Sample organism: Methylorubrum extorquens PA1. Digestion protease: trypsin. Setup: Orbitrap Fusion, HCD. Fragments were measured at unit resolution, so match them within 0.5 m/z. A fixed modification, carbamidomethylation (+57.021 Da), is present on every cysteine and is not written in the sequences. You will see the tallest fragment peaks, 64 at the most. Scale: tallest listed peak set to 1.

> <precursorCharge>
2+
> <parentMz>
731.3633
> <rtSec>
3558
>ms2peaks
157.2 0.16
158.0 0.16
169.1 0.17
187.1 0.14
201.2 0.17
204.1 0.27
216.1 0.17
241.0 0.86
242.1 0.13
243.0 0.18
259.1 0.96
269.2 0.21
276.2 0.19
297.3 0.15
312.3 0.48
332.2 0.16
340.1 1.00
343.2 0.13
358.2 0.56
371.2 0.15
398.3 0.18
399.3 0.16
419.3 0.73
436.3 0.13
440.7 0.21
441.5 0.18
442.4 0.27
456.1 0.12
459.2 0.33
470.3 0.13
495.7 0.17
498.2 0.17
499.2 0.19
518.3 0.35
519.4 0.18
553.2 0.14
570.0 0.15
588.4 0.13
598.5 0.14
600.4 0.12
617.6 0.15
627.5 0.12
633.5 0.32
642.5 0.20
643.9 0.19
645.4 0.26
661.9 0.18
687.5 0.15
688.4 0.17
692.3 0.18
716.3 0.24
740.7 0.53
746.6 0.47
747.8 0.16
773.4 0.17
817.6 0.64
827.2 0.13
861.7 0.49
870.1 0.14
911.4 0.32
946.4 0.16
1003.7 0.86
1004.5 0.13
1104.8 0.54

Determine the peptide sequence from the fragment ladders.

The precursor sits at m/z 731.3633 with charge 2+, so the neutral mass is 1460.712 Da.

y series, reading in from the C-terminus, initial value water plus a proton (19.018):
y2 204.1: +185.1 = a gap (could be A + N, or G + K/Q, in either order)
y3 332.2: +128.1 = K/Q
y4 419.3: +87.1 = S
y5 518.3: +99.0 = V
y6 633.5: +115.2 = D
y7 746.6: +113.1 = L/I
y8 817.6: +71.0 = A
y9 946.4: +128.8 = E
y10 1003.7: +57.3 = G
y11 1104.8: +101.1 = T
Taking the last y ion from MH+ leaves 356.9 = a gap that this step does not resolve

b series (read from the N-terminus; start 1.007, a proton):
b2 259.1: +258.1 = tentatively E + E
b3 358.2: +99.1 = V
b4 459.2: +101.0 = T
b 645.4: +186.2 = a gap (could be W, or A + D, or E + G, or S + V, in either order)
b 716.3: +70.9 = A

The steps fix [gap 258.1]VTGEALDVS(K/Q)[gap 185.1], where a mass stands for residues that they leave open. Any L could be I.

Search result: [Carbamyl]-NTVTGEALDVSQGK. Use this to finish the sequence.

258.1: [Carbamyl]-NT, 258.096 by calculation
185.1: GK, 185.116 by calculation
Its calculated mass is 1460.711 Da, and the precursor gives 1460.712.

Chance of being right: 90%
Matched peaks:
  204.1 y2
  332.2 y3
  419.3 y4
  518.3 y5
  633.5 y6
  746.6 y7
  817.6 y8
  946.4 y9
  1003.7 y10
  1104.8 y11
  259.1 b2
  358.2 b3
  459.2 b4
  645.4 b6
  716.3 b7
  241.0 b2-H2O
  340.1 b3-H2O
  442.4 b4-NH3
  498.2 b5-H2O
  499.2 b5-NH3
  1004.5 y10 iso1